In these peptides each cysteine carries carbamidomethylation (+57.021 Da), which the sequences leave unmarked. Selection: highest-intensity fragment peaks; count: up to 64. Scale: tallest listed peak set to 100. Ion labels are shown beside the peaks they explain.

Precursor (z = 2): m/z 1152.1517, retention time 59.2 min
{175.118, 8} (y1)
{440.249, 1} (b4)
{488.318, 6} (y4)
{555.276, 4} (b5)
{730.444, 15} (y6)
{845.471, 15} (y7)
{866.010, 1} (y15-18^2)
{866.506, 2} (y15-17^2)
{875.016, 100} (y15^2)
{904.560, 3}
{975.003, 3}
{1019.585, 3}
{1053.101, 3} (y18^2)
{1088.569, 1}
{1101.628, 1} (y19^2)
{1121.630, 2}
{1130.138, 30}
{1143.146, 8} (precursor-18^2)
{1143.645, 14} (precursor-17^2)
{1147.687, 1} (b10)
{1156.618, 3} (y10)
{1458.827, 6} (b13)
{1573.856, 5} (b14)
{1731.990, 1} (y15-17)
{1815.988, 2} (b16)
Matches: {"TPQIDPILLRPVDDLELTVR": "90%"}
Calculated monoisotopic mass: 2302.2896 Da
Error: -0.3 ppm
Share of listed intensity explained: 83%
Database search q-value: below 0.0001
Source protein: DNA-directed RNA polymerase subunit alpha (rpoA, Q0K645)
Residues: 244-263
Organism: Cupriavidus necator
Measured neutral mass: 2302.289 Da

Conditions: The sample comes from Cupriavidus necator H16. Proteins were cut into peptides with trypsin. The mass spectrometer used was Q Exactive HF, with HCD as the fragmentation method.